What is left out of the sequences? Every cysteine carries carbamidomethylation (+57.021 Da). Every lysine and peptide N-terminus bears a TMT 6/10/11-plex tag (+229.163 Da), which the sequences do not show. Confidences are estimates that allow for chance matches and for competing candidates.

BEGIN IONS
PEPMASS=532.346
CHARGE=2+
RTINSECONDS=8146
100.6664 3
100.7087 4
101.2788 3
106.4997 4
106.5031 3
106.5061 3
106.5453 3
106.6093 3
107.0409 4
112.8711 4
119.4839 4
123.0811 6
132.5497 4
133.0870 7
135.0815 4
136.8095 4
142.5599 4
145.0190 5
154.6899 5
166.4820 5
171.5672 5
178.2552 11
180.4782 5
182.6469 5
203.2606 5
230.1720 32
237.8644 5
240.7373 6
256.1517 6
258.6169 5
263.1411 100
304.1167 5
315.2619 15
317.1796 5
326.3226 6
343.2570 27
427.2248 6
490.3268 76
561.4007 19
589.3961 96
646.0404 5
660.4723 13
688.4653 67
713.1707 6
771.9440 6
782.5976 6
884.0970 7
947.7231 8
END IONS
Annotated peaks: 263.1411 = y2+; 343.2570 = b1+; 490.3268 = b2+; 589.3961 = b3+; 688.4653 = b4+; 315.2619 = a1+; 561.4007 = a3+; 660.4723 = a4+; 230.1720 = tag ion
Leading candidate: IFVVLPF
Posterior probability: 0.85
Elemental formula: C53[13C]4H87N8[15N]O10
Explained intensity: 69%
From protein: CRISPR-associated HD domain protein (Dhaf_2186, B8FSK9)
Residues: 276-282
Organism: Desulfitobacterium hafniense

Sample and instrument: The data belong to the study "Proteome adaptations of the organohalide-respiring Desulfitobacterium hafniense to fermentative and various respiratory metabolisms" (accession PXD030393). This one is from Desulfitobacterium hafniense DCB-2. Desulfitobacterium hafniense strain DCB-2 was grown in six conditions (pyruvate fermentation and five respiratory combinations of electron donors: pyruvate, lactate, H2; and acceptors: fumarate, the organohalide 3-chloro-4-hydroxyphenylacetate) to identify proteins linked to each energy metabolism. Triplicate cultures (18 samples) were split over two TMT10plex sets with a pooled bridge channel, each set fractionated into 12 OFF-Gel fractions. Recorded for this sample: strain: DCB-2; material: cells; extract: OFF-Gel peptide fraction; fraction: 02. Proteolytic enzyme: trypsin. Fragment spectra were generated by HCD and measured on Orbitrap Fusion Lumos.